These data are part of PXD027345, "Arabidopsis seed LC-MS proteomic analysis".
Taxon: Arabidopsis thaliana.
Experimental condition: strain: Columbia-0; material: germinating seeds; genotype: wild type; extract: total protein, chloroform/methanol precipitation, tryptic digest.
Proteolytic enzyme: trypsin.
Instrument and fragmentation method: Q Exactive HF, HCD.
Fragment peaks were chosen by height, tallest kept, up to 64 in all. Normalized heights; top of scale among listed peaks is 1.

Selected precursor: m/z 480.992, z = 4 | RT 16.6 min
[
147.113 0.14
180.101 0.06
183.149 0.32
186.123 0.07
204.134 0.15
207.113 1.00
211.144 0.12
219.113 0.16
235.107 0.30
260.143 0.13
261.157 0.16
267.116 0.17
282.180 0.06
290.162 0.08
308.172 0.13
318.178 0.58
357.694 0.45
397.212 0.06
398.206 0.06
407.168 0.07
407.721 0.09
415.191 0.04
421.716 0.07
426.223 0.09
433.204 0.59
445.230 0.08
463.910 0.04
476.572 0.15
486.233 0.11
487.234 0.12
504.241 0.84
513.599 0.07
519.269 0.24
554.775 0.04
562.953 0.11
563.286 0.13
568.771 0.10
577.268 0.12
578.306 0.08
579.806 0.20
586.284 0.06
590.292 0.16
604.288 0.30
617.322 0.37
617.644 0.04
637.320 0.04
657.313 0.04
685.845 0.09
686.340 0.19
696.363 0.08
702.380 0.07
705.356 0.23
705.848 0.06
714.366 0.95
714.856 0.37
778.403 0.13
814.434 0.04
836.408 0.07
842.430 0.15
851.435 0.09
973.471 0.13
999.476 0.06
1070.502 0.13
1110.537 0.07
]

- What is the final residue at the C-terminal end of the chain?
  K = lysine.

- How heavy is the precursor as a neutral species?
  The value is 1919.939 Da, the product of (m/z − 1.00728) and 4.

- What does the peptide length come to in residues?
  19 residues in total.

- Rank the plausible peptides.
  AYMKGPDHGIHPLAN[Deamidated]GGGK (firm, 99%)

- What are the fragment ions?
  y1: 147.11
int PL-CO: 183.15
y2-H2O: 186.12
y2: 204.13
a2: 207.11
int PL: 211.14
b2: 235.11
int MK: 260.14
y3: 261.16
int PLA: 282.18
int HGI: 308.17
y4: 318.18
y8++: 357.69
int KGPD: 398.21
int GPDH: 407.17
y9++: 426.22
y5: 433.20
int HGIH: 445.23
y15+++: 476.57
y6: 504.24
y16+++: 519.27
y17+++: 562.95
y17+++ M+1: 563.29
y12++: 579.81
b11++: 604.29
y7: 617.32
y13++: 637.32
int PDHGIH: 657.31
y14++: 685.85
y15-H2O++: 705.36
y15-NH3++: 705.85
y16++: 778.40
y9: 851.44
b10: 1070.50

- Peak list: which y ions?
  y1, y2, y3, y4, y5, y6, y7, y8, y9, y12, y13, y14, y15, y16 and y17.